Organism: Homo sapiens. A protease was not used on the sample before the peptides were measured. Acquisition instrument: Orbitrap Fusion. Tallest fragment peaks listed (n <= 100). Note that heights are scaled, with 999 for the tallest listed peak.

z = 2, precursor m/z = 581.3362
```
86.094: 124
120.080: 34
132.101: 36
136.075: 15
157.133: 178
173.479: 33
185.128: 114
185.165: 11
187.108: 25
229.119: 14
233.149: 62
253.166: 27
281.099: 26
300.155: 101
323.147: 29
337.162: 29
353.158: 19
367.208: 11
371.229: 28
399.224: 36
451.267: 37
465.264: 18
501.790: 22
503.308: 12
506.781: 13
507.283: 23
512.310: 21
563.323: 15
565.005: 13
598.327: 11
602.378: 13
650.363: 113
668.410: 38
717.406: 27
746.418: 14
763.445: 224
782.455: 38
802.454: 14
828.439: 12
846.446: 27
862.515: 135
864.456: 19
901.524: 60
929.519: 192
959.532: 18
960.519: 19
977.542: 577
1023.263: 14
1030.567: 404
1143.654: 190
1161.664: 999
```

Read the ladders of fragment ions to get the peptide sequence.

Taking the precursor at m/z 581.3362 with its charge of 2+, we get a neutral mass of 1160.658 Da.

From the C-terminus, the y series, with water plus one proton (19.018) as its origin:
y1 132.101: +113.083 = L/I
y2 233.149: +101.048 = T
y ion 650.363: +417.214 = an open gap
y ion 763.445: +113.082 = L/I
y ion 862.515: +99.070 = V
y ion 977.542: +115.027 = D
Difference between MH+ and the last y ion: 184.12 = a gap that fits A + L/I (order open)

b series read N-terminus first; origin at a proton (1.007):
b2 185.128: +184.121 = a gap that fits A + L/I (order open)
b3 300.155: +115.027 = D
b4 399.224: +99.069 = V
b5 512.310: +113.086 = L/I
b6 668.410: +156.100 = R
b7 782.455: +114.045 = N
b8 929.519: +147.064 = F
b9 1030.567: +101.048 = T
From the end of the b ladder to the whole peptide (MH+, less water): 113.09 = L/I

Combined: (184.121 Da)DVLRNFTL. These steps give only the mass of each gap. L = Leu or Ile.

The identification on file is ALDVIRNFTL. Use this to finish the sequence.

AL weighs 184.121, for the gap of 184.121.
The whole peptide comes to 1160.655 Da, against 1160.658 measured.

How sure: very strong
Peaks accounted for: [(86.094, "imm L/I"), (120.080, "imm F"), (132.101, "y1"), (157.133, "a2"), (185.128, "b2"), (229.119, "internal-LD"), (233.149, "y2"), (300.155, "b3"), (371.229, "a4"), (399.224, "b4"), (465.264, "b8^2"), (506.781, "b9-H2O^2"), (512.310, "b5"), (650.363, "y5"), (668.410, "b6"), (746.418, "y6-NH3"), (763.445, "y6"), (782.455, "b7"), (862.515, "y7"), (901.524, "a8"), (929.519, "b8"), (959.532, "y8-H2O"), (960.519, "y8-NH3"), (977.542, "y8"), (1030.567, "b9"), (1161.664, "precursor")]